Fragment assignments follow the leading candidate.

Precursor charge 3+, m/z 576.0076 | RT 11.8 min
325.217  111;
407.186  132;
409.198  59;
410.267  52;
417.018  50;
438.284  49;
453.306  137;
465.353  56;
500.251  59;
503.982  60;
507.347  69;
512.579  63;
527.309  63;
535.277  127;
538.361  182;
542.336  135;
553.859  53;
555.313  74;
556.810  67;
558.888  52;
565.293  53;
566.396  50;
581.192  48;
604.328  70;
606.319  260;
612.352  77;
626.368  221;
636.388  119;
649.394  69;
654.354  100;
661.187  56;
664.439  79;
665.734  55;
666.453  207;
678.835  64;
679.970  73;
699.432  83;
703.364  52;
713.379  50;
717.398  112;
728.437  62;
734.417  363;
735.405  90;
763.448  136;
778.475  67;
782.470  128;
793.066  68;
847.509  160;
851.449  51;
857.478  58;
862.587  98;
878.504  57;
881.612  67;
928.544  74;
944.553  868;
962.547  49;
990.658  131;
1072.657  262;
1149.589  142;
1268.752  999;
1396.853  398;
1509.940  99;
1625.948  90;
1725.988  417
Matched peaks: 407.19 = y3, 535.28 = y4, 606.32 = y5, 734.42 = y6, 847.51 = y7, 944.55 = y8, 1072.66 = y9, 1268.75 = y11, 1396.85 = y12, 1509.94 = y13, 503.98 = y13^3, 555.31 = b5, 654.35 = b6, 782.47 = b7, 717.40 = y6-NH3, 626.37 = y11-NH3^2, 636.39 = b6-H2O, 527.31 = a5, 325.22 = internal-KPV, 410.27 = internal-PIKA, 538.36 = internal-PIKAK
Call: TDIKPVKPIKAKPQY
Confidence in the match: firm, 99%
Lower-ranked matches: none close
Monoisotopic mass: 1725.0189 Da; Backbone bonds with an ion: 11 of 14; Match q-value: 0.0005; From protein: Microtubule-associated protein 6 (Map6, Q63560); Residues: 484-498

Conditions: Taxonomy: Rattus norvegicus. Fast-scan cyclic voltammetry at carbon microelectrodes was used to co-detect dopamine and met-enkephalin release in rat striatal slices under electrical stimulation of varying parameters. Peptides released from slices were captured on C18 microbeads and analysed by mass spectrometry to validate the enkephalin signals. Conditions of this sample: material: striatal slice releasate; extract: C18 microbead capture. Enzyme field: none; sample not digested. MS/MS acquired on timsTOF Pro 2.